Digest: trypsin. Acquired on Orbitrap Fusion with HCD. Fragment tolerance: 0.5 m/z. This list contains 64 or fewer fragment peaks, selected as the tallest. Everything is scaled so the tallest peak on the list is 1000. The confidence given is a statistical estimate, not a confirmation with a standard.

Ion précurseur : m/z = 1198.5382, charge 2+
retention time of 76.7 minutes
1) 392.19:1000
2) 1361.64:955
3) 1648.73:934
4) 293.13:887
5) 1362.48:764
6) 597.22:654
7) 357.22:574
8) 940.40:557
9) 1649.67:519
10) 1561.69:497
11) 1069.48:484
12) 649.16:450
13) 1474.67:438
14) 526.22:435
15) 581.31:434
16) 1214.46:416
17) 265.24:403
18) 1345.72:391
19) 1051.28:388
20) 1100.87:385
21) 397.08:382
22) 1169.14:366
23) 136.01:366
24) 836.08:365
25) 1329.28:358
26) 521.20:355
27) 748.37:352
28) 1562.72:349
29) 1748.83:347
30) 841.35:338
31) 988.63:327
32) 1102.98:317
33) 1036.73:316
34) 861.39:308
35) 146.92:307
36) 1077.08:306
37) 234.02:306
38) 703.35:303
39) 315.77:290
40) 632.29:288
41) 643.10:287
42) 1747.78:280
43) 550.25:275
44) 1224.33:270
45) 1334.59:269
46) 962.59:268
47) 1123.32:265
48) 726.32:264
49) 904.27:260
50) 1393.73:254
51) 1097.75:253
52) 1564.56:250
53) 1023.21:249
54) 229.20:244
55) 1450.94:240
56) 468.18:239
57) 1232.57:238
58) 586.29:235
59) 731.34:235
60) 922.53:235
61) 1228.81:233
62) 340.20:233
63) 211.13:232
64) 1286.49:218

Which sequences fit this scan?
YEVEQVSSIYEEVDEAEYSK
ID confidence: very strong, 99%

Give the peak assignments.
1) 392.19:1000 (b3)
2) 1361.64:955 (y11)
3) 1648.73:934 (y14)
4) 293.13:887 (b2)
5) 1362.48:764 (y11 iso1)
6) 597.22:654 (y5)
7) 357.22:574 (?)
8) 940.40:557 (y8)
9) 1649.67:519 (y14 iso1)
10) 1561.69:497 (y13)
11) 1069.48:484 (y9)
12) 649.16:450 (b5)
13) 1474.67:438 (y12)
14) 526.22:435 (y4)
15) 581.31:434 (?)
16) 1214.46:416 (?)
17) 265.24:403 (a2)
18) 1345.72:391 (?)
19) 1051.28:388 (?)
20) 1100.87:385 (?)
21) 397.08:382 (y3)
22) 1169.14:366 (?)
23) 136.01:366 (?)
24) 836.08:365 (?)
25) 1329.28:358 (?)
26) 521.20:355 (b4)
27) 748.37:352 (b6)
28) 1562.72:349 (y13 iso1)
29) 1748.83:347 (y15 iso1)
30) 841.35:338 (y7)
31) 988.63:327 (?)
32) 1102.98:317 (?)
33) 1036.73:316 (?)
34) 861.39:308 (?)
35) 146.92:307 (?)
36) 1077.08:306 (?)
37) 234.02:306 (y2)
38) 703.35:303 (?)
39) 315.77:290 (?)
40) 632.29:288 (b5-NH3)
41) 643.10:287 (?)
42) 1747.78:280 (y15)
43) 550.25:275 (?)
44) 1224.33:270 (?)
45) 1334.59:269 (?)
46) 962.59:268 (?)
47) 1123.32:265 (?)
48) 726.32:264 (y6)
49) 904.27:260 (b8-H2O)
50) 1393.73:254 (?)
51) 1097.75:253 (?)
52) 1564.56:250 (?)
53) 1023.21:249 (?)
54) 229.20:244 (?)
55) 1450.94:240 (?)
56) 468.18:239 (?)
57) 1232.57:238 (?)
58) 586.29:235 (?)
59) 731.34:235 (b6-NH3)
60) 922.53:235 (b8)
61) 1228.81:233 (?)
62) 340.20:233 (?)
63) 211.13:232 (?)
64) 1286.49:218 (?)

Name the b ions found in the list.
b2, b3, b4, b5, b6 and b8.

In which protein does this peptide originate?
DNA polymerase alpha catalytic subunit (pola1, Q9DE46), residues 40 to 59; number of other genes with the same peptide: 2.

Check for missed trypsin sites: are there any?
Zero.

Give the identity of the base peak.
The m/z 392.19 peak is b3, meaning the first 3 residues (YEV), charge 1+.